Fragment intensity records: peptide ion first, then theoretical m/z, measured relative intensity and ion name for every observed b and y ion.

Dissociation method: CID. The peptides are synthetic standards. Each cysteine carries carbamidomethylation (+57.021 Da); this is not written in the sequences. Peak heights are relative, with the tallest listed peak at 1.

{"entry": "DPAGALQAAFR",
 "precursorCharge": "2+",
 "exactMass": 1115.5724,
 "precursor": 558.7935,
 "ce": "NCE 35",
 "productMz": [175.119, 213.087, 284.124, 296.664, 322.187, 341.146, 353.206, 393.224, 412.183, 417.235, 452.754, 464.262, 501.280, 525.267, 592.320, 653.325, 705.404, 724.362, 776.441, 795.400, 833.463, 904.500, 942.468],
 "ab": [0.06, 0.13, 0.34, 0.04, 0.43, 0.22, 0.02, 0.33, 0.66, 0.01, 0.12, 0.58, 0.31, 0.60, 0.83, 0.31, 1.00, 0.21, 0.37, 0.34, 0.89, 0.20, 0.10],
 "annotation": ["y1", "b2", "b3", "y5++", "y2", "b4", "y6++", "y3", "b5", "y8++", "y9++", "y4", "y10++", "b6", "y5", "b7", "y6", "b8", "y7", "b9", "y8", "y9", "b10"]}

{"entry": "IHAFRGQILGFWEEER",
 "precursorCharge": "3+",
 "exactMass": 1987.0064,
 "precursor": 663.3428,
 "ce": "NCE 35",
 "productMz": [235.132, 251.150, 304.162, 322.187, 341.693, 374.667, 405.722, 433.204, 448.201, 462.264, 469.256, 476.712, 518.806, 533.254, 547.317, 562.247, 589.796, 620.851, 625.357, 653.825, 682.378, 713.891, 748.326, 760.386, 778.412, 810.437, 833.920, 842.933, 869.439, 895.394, 907.455, 923.521, 937.968, 952.416, 1036.605, 1065.500, 1093.626, 1178.584, 1240.695],
 "ab": [0.01, 0.08, 0.04, 0.03, 0.03, 0.03, 0.03, 0.04, 0.05, 0.16, 0.03, 0.03, 0.17, 0.07, 0.11, 0.11, 0.07, 0.17, 0.31, 0.71, 0.02, 0.08, 0.12, 0.05, 0.07, 0.04, 0.15, 0.05, 1.00, 0.05, 0.05, 0.04, 0.03, 0.16, 0.02, 0.05, 0.02, 0.05, 0.01],
 "annotation": ["b4++", "b2", "y2", "b3", "b6++", "y5++", "b7++", "y3", "y6++", "b8++", "b4", "y7++", "b9++", "y8++", "b10++", "y4", "y9++", "b11++", "b5", "y10++", "b6", "b12++", "y5", "y12++", "b13++", "b7", "y13++", "b14++", "y14++", "y6", "b15++", "b8", "y15++", "y7", "b9", "y8", "b10", "y9", "b11"]}

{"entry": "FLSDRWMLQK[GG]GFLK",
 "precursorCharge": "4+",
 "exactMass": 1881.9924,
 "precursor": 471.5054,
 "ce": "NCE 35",
 "productMz": [147.113, 260.197, 261.160, 353.716, 407.265, 463.219, 464.287, 541.942, 579.636, 706.425, 738.874, 834.483],
 "ab": [0.01, 0.01, 0.07, 0.01, 0.01, 0.03, 0.05, 1.00, 0.15, 0.03, 0.03, 0.01],
 "annotation": ["y1", "y2", "b2", "y5++", "y3", "b4", "y4", "b12+++", "b13+++", "y5", "b11++", "y6"]}

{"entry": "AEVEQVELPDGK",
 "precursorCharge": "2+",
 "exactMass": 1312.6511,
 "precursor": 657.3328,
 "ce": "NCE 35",
 "productMz": [201.087, 204.134, 300.155, 319.161, 416.214, 429.198, 507.759, 529.298, 557.257, 621.814, 757.409, 785.368, 885.468, 898.452, 995.504, 1014.510, 1110.531, 1113.579, 1167.553],
 "ab": [0.05, 0.08, 0.07, 0.03, 1.00, 0.08, 0.03, 0.40, 0.33, 0.03, 0.22, 0.27, 0.16, 0.80, 0.02, 0.21, 0.05, 0.10, 0.03],
 "annotation": ["b2", "y2", "b3", "y3", "y4", "b4", "y9++", "y5", "b5", "y11++", "y7", "b7", "y8", "b8", "b9", "y9", "b10", "y10", "b11"]}